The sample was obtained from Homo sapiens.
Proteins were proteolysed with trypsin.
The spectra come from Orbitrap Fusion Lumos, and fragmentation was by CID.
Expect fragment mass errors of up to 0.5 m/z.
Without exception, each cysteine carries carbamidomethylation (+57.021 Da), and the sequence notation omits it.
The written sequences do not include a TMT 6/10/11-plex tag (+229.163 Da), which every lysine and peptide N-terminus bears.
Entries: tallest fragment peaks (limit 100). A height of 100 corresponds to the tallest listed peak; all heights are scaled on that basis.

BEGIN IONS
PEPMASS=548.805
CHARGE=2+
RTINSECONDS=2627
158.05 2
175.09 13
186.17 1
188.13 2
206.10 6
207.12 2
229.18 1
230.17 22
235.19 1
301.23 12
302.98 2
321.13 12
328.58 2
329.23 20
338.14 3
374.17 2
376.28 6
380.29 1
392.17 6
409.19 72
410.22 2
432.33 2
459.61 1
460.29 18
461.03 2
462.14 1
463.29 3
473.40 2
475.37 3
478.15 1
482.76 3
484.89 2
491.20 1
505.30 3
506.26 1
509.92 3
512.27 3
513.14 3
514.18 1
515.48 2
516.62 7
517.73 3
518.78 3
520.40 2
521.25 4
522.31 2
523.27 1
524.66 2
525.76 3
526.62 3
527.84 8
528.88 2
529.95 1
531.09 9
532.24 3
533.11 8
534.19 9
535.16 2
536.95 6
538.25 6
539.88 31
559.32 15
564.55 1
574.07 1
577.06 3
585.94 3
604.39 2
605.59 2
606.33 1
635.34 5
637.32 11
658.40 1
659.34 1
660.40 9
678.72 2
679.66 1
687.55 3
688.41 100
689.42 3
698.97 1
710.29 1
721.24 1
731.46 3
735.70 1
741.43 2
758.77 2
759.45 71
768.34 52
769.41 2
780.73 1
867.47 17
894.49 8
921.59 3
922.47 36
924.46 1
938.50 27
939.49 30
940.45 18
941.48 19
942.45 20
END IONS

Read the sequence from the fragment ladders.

The precursor ion (m/z 548.805, charge 2+) has a neutral mass of 1095.595 Da.

y series (read from the C-terminus; start 19.018, water plus a proton):
y1 175.09: +156.07 = R
y2 338.14: +163.05 = Y
y3 409.19: +71.05 = A
y4 538.25: +129.06 = E
y5 637.32: +99.07 = V
y6 768.34: +131.02 = M
Last y -> MH+ (whole peptide): 328.26 = V with the terminal +229.16

b ladder, starting at 1.007 for a proton, read from the N-terminus:
b1 329.23: +328.22 = V with the terminal +229.16
b2 460.29: +131.06 = M
b3 559.32: +99.03 = V
b4 688.41: +129.09 = E
b5 759.45: +71.04 = A
b6 922.47: +163.02 = Y
Interval from the last b ion to the full peptide (MH+ less H2O): 156.12 = R

The spectrum matches VMVEAYR, whose calculated mass is 1095.595 Da.

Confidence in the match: 99%
Ions assigned:
688.41 b4
409.19 y3
759.45 b5
768.34 y6
922.47 b6
539.88 parent-H2O++
329.23 b1
460.29 b2
559.32 b3
175.09 y1
301.23 a1
321.13 y2-NH3
637.32 y5
660.40 a4
894.49 a6
538.25 y4
392.17 y3-NH3
521.25 y4-NH3
731.46 a5
338.14 y2
689.42 b4 M+1
158.05 y1-NH3
410.22 y3 M+1
741.43 b5-H2O
769.41 y6 M+1